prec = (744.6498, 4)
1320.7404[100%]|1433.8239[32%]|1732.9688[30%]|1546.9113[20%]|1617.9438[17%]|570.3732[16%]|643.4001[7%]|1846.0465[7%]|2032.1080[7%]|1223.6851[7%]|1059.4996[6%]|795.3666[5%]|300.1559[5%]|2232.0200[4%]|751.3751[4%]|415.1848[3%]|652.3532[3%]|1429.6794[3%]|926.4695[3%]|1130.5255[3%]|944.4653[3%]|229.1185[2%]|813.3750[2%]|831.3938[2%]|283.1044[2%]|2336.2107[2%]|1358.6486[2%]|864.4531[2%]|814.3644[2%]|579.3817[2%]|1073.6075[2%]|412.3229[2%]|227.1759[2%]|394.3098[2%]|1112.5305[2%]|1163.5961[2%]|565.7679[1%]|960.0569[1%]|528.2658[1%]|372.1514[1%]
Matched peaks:
570.3732 y4
1223.6851 y10
1320.7404 y11
1433.8239 y12
1546.9113 y13
1617.9438 y14
1732.9688 y15
1846.0465 y16
2032.1080 y18
372.1514 b4
831.3938 b9
944.4653 b10
1059.4996 b11
1130.5255 b12
1358.6486 b14
1429.6794 b15
864.4531 b25^3+
652.3532 y11-NH3^2+
283.1044 b3-H2O
813.3750 b9-H2O
814.3644 b9-NH3
926.4695 b10-H2O
1112.5305 b12-H2O
227.1759 int. LL
229.1185 int. LD
300.1559 int. LDA
415.1848 int. DALD
First choice: EGNASGTTLLDALDAILPPSRPTDK(cam)PLR
Estimated probability: 35%

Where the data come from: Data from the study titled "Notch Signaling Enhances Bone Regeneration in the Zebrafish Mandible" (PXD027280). Origin (species): Danio rerio. Conditions of this sample: material: regenerating mandible tissue. Digestion was done with trypsin. Mass spectrometer: Q Exactive HF. Note that fragments of known charge are reported as if singly charged.